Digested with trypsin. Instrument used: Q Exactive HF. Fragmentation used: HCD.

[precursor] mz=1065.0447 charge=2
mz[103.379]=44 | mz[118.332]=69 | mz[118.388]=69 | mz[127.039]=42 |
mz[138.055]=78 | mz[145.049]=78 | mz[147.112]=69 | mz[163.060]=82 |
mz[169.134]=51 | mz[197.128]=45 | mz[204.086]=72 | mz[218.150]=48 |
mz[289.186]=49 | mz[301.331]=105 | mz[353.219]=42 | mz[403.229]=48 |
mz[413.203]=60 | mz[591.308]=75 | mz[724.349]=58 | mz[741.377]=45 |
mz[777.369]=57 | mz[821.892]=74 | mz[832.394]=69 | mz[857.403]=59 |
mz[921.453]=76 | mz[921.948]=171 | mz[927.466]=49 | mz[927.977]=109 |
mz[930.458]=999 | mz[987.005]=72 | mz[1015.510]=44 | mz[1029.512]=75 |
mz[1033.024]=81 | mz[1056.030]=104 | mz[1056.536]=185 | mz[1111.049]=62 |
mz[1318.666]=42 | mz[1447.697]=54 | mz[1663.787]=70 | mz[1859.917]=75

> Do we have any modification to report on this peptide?
No reportable modification.

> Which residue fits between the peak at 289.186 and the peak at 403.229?
Gap: 114.043 | Match: asparagine (N) | Residue mass: 114.043

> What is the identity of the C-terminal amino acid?
K, lysine.

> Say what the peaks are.
147.112 -> y1, 218.150 -> y2, 289.186 -> y3, 403.229 -> y4, 591.308 -> y6, 777.369 -> y8, 1318.666 -> y13, 1447.697 -> y14, 724.349 -> y14^2, 1663.787 -> y16, 832.394 -> y16^2, 1859.917 -> y18, 930.458 -> y18^2, 987.005 -> y19^2, 1015.510 -> y20^2, 921.453 -> y18-H2O^2, 921.948 -> y18-NH3^2, 1056.030 -> precursor-H2O^2, 1056.536 -> precursor-NH3^2, 169.134 -> int(PV-CO), 197.128 -> int(PV), 413.203 -> int(PVTD)

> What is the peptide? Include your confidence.
VGIPVTDENGTRLGESTNAAK
Posterior probability: 99%
Not ruled out: none found

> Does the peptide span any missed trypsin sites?
1 missed, following R12.

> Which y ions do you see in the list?
y1, y2, y3, y4, y6, y8, y13, y14, y16, y18, y19 and y20.

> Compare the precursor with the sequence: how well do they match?
Since the calculated m/z is 1065.0453, the error works out to -0.6 ppm.

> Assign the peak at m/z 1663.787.
m/z 1663.787 corresponds to y16, i.e. the last 16 residues (TDENGTRLGESTNAAK), charge 1+.